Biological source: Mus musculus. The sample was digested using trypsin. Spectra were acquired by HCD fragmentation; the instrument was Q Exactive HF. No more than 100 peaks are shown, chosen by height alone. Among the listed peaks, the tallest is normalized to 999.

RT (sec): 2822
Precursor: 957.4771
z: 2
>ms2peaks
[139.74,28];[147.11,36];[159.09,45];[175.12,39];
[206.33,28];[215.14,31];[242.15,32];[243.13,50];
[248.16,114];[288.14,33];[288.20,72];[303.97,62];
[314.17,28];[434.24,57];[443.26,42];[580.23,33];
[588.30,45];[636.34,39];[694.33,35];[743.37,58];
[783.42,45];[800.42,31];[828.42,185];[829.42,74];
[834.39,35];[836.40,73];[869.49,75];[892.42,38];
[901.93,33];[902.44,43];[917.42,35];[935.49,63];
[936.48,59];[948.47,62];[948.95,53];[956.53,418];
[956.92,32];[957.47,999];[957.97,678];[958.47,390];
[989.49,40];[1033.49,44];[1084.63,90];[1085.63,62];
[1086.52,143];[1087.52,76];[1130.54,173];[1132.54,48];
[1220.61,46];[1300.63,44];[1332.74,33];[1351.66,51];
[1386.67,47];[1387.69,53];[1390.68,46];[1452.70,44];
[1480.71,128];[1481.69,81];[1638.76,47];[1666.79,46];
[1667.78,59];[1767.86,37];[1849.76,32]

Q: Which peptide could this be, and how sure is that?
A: LEADVSGRPPPTMEWTK (near certain)

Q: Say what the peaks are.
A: 147.11: y1+, 159.09: imm. W, 215.14: a2+, 243.13: b2+, 248.16: y2+, 288.14: internal WT, 314.17: b3+, 434.24: y3+, 694.33: y5+, 743.37: y13++, 800.42: a8+, 828.42: b8+, 829.42: b8+ 13C, 836.40: y15++, 892.42: y7+, 948.47: prec-H2O++, 948.95: prec-NH3++, 957.47: prec++, 957.97: prec++ 13C, 958.47: prec++ 13C2, 989.49: y8+, 1086.52: y9+, 1220.61: b12+, 1351.66: b13+, 1386.67: y12+, 1387.69: y12+ 13C, 1452.70: a14+, 1480.71: b14+, 1666.79: b15+, 1767.86: b16+

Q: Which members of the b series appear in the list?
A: b2, b3, b8, b12, b13, b14, b15 and b16.

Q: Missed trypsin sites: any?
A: There are none.

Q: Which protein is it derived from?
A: Titin (Ttn, A2ASS6), residues 23270 to 23286.